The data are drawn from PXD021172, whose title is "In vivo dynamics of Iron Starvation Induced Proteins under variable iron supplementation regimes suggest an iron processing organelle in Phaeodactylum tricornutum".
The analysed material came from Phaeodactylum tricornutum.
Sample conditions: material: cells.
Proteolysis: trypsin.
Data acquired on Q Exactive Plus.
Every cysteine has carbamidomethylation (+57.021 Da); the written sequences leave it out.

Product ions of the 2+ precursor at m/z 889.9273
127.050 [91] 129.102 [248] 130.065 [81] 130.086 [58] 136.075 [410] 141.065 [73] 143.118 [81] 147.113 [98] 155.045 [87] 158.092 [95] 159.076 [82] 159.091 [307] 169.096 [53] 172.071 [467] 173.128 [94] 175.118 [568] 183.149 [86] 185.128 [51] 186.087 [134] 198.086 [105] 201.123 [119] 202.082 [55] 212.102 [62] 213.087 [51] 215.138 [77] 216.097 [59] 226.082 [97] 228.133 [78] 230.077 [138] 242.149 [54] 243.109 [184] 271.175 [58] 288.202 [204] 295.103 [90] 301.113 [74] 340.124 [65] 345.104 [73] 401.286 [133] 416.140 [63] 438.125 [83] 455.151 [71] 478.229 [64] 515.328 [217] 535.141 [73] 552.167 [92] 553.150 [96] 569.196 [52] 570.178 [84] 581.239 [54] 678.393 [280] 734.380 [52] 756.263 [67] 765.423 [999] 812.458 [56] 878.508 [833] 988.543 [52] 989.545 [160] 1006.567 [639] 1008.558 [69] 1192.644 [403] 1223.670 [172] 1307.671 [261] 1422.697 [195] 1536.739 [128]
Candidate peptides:
  GNANDDWQLSYNLIR (99%)
Modifications: none | Theoretical neutral mass: 1777.8384 Da | Error: +0.9 ppm | Explained intensity: 78% | Bond coverage: 13 of 14 | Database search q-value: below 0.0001 | From protein: HAD family hydrolase (PTTT1_LOCUS26798, A0A8J9TE92) | Taxon: Phaeodactylum tricornutum | Neutral mass: 1777.840 Da | Order not fixed by the main ion series: G1-N2
Peak labels:
127.050 [91] [unknown] 129.102 [248] [unknown] 130.065 [81] [unknown] 130.086 [58] [unknown] 136.075 [410] [Y immonium] 141.065 [73] [unknown] 143.118 [81] [unknown] 147.113 [98] [unknown] 155.045 [87] [b2-NH3] 158.092 [95] [y1-NH3] 159.076 [82] [unknown] 159.091 [307] [W immonium] 169.096 [53] [unknown] 172.071 [467] [b2] 173.128 [94] [internal LS-CO] 175.118 [568] [y1] 183.149 [86] [unknown] 185.128 [51] [unknown] 186.087 [134] [internal NA] 198.086 [105] [unknown] 201.123 [119] [internal LS] 202.082 [55] [internal ND-CO] 212.102 [62] [unknown] 213.087 [51] [unknown] 215.138 [77] [unknown] 216.097 [59] [unknown] 226.082 [97] [b3-NH3] 228.133 [78] [internal NL] 230.077 [138] [internal ND] 242.149 [54] [internal QL] 243.109 [184] [b3] 271.175 [58] [y2-NH3] 288.202 [204] [y2] 295.103 [90] [unknown] 301.113 [74] [internal AND] 340.124 [65] [b4-NH3] 345.104 [73] [internal NDD] 401.286 [133] [y3] 416.140 [63] [internal ANDD] 438.125 [83] [unknown] 455.151 [71] [b5-NH3] 478.229 [64] [internal LSYN] 515.328 [217] [y4] 535.141 [73] [unknown] 552.167 [92] [unknown] 553.150 [96] [unknown] 569.196 [52] [b6-H2O] 570.178 [84] [b6-NH3] 581.239 [54] [unknown] 678.393 [280] [y5] 734.380 [52] [unknown] 756.263 [67] [b7-NH3] 765.423 [999] [y6] 812.458 [56] [unknown] 878.508 [833] [y7] 988.543 [52] [unknown] 989.545 [160] [y8-NH3] 1006.567 [639] [y8] 1008.558 [69] [unknown] 1192.644 [403] [y9] 1223.670 [172] [unknown] 1307.671 [261] [y10] 1422.697 [195] [y11] 1536.739 [128] [y12]